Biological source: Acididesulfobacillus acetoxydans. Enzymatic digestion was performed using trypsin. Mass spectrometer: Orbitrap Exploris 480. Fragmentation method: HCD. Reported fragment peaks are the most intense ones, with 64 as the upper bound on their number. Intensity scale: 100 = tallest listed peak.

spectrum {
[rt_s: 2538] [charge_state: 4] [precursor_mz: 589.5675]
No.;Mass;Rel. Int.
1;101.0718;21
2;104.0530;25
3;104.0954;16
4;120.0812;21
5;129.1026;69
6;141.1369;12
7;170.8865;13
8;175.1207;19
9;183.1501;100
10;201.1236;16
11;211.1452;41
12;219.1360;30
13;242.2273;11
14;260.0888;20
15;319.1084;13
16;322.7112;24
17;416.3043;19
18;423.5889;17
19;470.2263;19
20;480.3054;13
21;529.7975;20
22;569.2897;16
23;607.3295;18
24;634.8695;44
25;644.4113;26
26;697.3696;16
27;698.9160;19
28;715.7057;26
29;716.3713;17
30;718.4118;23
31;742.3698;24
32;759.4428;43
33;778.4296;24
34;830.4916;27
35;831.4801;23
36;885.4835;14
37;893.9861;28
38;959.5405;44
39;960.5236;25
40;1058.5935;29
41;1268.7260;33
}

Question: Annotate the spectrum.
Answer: 175.1207 (y1) | 416.3043 (y3) | 644.4113 (y5) | 322.7112 (y5^2) | 759.4428 (y6) | 1058.5935 (y9) | 529.7975 (y9^2) | 1268.7260 (y11) | 634.8695 (y11^2) | 423.5889 (y11^3) | 698.9160 (y12^2) | 893.9861 (y15^2) | 715.7057 (y19^3) | 211.1452 (b2) | 470.2263 (b5) | 569.2897 (b6) | 742.3698 (b14^2) | 885.4835 (y15-NH3^2) | 183.1501 (a2) | 201.1236 (LS internal) | 260.0888 (SDG internal) | 101.0718 (Imm-Q) | 104.0530 (Imm-M)

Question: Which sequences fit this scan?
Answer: PLSDGVQMMKPIADLDDLLKR (confidence 0.99)

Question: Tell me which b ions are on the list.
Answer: b2, b5, b6 and b14.